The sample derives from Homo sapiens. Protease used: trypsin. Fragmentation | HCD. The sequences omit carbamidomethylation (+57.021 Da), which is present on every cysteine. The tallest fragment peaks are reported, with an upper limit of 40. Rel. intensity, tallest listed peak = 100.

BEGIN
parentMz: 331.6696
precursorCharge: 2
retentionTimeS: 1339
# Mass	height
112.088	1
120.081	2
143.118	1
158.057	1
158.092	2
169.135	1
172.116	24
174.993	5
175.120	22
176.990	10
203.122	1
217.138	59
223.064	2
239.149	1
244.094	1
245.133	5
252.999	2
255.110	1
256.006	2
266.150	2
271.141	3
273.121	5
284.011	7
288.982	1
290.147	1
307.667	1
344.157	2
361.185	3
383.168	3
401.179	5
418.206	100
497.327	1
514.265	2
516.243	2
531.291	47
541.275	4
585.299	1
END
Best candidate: MLGADR
Assignment confidence: firm, 99%
Alternatives: none in contention
Calculated monoisotopic mass: 661.3217 Da; Cleavages seen: 5 of 5; From protein: Sorting nexin-8 (SNX8, Q9Y5X2); Taxon: Homo sapiens; Measured neutral mass: 661.325 Da; Residues the ladder does not order: none
Peaks accounted for: [(112.088, "immonium R-17"), (158.092, "y1-17"), (175.120, "y1"), (217.138, "a2"), (244.094, "int GAD"), (245.133, "b2"), (266.150, "y5^2+"), (273.121, "y2-17"), (290.147, "y2"), (344.157, "y3-17"), (361.185, "y3"), (401.179, "y4-17"), (418.206, "y4"), (514.265, "y5-17"), (531.291, "y5")]